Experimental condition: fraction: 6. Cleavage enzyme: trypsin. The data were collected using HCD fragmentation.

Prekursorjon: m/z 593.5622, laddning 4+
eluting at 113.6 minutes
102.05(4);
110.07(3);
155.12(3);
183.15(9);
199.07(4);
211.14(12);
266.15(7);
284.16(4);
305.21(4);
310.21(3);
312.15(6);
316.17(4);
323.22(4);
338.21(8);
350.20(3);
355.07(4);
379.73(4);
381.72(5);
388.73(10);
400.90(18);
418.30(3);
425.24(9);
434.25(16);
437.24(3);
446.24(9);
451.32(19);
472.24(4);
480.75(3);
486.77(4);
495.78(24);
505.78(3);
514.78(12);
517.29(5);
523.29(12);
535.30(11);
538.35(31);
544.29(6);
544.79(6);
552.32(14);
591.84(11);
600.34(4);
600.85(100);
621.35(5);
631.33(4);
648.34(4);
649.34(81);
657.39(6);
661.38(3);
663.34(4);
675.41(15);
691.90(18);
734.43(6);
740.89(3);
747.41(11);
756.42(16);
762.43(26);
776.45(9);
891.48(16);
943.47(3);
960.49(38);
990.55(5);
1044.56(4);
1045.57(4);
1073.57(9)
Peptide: (tmtpro)-ETNLES(ph)LPLVDTHSK(tmtpro)
Estimated confidence: 0.99
Mods: a TMTpro tag on the N-terminus, phosphorylation on S6 and a TMTpro tag on K15
Monoisotopic mass: 2370.2329 Da
Error: -5.6 ppm
Intensity explained: 83%
Backbone bonds with an ion: 14 of 14
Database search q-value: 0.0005
Observed mass: 2370.220 Da
Order taken from the database: none
Fragment ions: 600.85 y(8)++ | 649.34 b(3)+ | 960.49 b(6)-H3PO4+ | 538.35 y(2)+ | 762.43 b(4)+ | 495.78 y(6)++ | 451.32 y(1)+ | 691.90 y(10)-H3PO4++ | 400.90 y(8)+++ | 434.25 b(1)+ | 756.42 y(11)-H3PO4++ | 891.48 b(5)+ | 675.41 y(3)+ | 552.32 y(7)++ | 211.14 internal LP | 591.84 y(8)-H2O++ | 535.30 b(2)+ | 388.73 y(4)++ | 446.24 y(5)++ | 425.24 internal PLVD | 776.45 y(4)+ | 183.15 internal LP-CO | 1073.57 b(7)-H3PO4+ | 338.21 y(3)++ | 734.43 a(4)+ | 657.39 y(9)++ | 517.29 b(2)-H2O+ | 621.35 a(3)+ | 990.55 y(6)+ | 663.34 internal PLVDTH | 102.05 immonium E | 305.21 whole tag | 379.73 y(4)-H2O++ | 631.33 b(3)-H2O+ | 486.77 y(6)-H2O++ | 110.07 immonium H | 740.89 y(10)++ | 310.21 internal PLV | 437.24 y(5)-H2O++